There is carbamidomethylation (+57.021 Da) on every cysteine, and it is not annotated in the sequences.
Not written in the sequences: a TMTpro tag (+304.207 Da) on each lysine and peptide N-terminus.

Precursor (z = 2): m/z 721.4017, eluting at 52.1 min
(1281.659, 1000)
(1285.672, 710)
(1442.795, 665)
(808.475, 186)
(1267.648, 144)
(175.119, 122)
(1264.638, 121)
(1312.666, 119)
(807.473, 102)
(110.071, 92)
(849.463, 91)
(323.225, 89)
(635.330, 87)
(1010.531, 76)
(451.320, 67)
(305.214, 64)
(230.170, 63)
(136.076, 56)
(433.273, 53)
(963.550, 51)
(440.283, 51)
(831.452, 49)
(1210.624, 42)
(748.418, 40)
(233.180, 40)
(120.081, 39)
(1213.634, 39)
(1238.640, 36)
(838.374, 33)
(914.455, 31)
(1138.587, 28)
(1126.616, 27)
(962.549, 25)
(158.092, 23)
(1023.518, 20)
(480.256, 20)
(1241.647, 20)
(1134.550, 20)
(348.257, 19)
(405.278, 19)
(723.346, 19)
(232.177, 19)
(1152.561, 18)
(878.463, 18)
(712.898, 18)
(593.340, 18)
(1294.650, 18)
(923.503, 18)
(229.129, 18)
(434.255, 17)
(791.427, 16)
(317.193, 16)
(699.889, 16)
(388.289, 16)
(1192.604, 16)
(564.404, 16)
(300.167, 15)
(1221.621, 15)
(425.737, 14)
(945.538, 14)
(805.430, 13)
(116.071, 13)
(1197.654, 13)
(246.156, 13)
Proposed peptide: QSDLTLYAAR (prob. 99%)
PTMs: only the fixed ones
Molecular formula: C57[13C]7H105N15[15N]2O20
Mass error: -0.6 ppm
Cleavages seen: 8 of 9
Protein's organism: Rattus norvegicus
Ion assignments: 136.076 immonium Y, 158.092 y1-NH3+, 175.119 y1+, 229.129 y2-NH3+, 246.156 y2+, 300.167 y3-NH3+, 305.214 intact tag, 317.193 y3+, 405.278 a1+, 433.273 b1+, 480.256 y4+, 593.340 y5+, 635.330 b3+, 748.418 b4+, 807.473 y7+, 831.452 b5-H2O+, 849.463 b5+, 962.549 b6+

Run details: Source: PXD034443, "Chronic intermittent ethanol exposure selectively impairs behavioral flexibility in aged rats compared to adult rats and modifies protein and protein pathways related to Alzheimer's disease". The sample derives from Rattus norvegicus. Experimental condition: material: hippocampus; time: aged (70 weeks old at start); tmt mix: ethanol gavage and water gavage rats; fraction: 23. enzyme=trypsin. Acquisition instrument: Q Exactive HF.